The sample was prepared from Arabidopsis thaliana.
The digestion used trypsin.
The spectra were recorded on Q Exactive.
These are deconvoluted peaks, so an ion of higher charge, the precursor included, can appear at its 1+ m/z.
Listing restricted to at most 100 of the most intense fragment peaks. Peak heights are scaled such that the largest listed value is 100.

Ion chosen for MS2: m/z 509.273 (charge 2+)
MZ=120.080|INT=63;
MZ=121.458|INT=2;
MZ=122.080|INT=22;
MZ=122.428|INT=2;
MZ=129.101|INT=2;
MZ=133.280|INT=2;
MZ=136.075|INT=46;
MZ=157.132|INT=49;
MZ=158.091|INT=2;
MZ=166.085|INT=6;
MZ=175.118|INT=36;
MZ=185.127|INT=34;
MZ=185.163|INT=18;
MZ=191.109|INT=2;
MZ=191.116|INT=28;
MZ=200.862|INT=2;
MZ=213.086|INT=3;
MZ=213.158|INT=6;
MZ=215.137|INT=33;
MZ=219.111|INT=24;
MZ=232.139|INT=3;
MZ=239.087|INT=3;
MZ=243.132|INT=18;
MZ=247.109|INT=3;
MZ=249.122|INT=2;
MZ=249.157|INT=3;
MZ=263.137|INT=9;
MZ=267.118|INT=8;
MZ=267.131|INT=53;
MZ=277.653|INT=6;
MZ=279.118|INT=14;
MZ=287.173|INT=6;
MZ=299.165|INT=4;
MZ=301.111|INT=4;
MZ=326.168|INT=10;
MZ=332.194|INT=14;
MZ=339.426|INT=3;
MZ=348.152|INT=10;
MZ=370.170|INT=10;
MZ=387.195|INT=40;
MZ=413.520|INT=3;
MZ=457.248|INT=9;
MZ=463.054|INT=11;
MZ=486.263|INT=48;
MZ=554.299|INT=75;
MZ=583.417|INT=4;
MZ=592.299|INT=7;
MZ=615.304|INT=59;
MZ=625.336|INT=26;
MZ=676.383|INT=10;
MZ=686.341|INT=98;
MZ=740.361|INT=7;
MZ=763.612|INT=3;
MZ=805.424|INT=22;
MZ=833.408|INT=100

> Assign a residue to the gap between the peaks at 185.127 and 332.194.
Gap of 147.067 observed, consistent with residue mass 147.068 for phenylalanine (F).

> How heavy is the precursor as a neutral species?
The value is 1016.531 Da, the product of (m/z − 1.00728) and 2.

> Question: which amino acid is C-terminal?
Arginine, symbol R.

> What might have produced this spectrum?
ALFAEVPDR - very strong

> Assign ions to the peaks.
175.118 y1, 387.195 y3, 486.263 y4, 615.304 y5, 686.341 y6, 833.408 y7, 185.127 b2, 332.194 b3, 158.091 y1-NH3, 370.170 y3-NH3, 157.132 a2, 191.116 int FA-CO, 213.086 int PD, 219.111 int FA, 326.168 int EVP, 348.152 int FAE, 120.080 Imm-F

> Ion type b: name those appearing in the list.
b2 and b3.